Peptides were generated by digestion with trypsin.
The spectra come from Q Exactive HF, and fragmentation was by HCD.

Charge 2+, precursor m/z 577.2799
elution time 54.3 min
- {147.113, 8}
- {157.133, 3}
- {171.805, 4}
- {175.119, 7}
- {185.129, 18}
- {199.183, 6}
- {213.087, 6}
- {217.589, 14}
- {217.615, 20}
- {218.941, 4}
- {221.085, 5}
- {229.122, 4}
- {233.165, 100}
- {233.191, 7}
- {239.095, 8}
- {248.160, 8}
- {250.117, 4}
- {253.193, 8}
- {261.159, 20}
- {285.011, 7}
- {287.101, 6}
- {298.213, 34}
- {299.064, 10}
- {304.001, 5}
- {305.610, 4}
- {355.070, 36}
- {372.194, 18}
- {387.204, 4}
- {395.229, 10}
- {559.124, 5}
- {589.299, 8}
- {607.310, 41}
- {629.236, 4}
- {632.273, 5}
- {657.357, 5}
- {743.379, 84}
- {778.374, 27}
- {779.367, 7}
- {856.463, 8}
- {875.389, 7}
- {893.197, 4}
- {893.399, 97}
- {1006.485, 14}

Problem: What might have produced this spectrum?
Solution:
1. FLDGNPDFTK - 0.99

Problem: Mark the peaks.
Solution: y(1) = 147.11, int(PD) = 213.09, a(2) = 233.17, y(2) = 248.16, b(2) = 261.16, int(DGN) = 287.10, y(3) = 395.23, y(5)-H2O = 589.30, y(5) = 607.31, y(7) = 778.37, y(8)-H2O = 875.39, y(8) = 893.40, y(9) = 1006.49

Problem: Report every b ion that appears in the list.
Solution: b2.

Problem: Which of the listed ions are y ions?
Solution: y1, y2, y3, y5, y7, y8 and y9.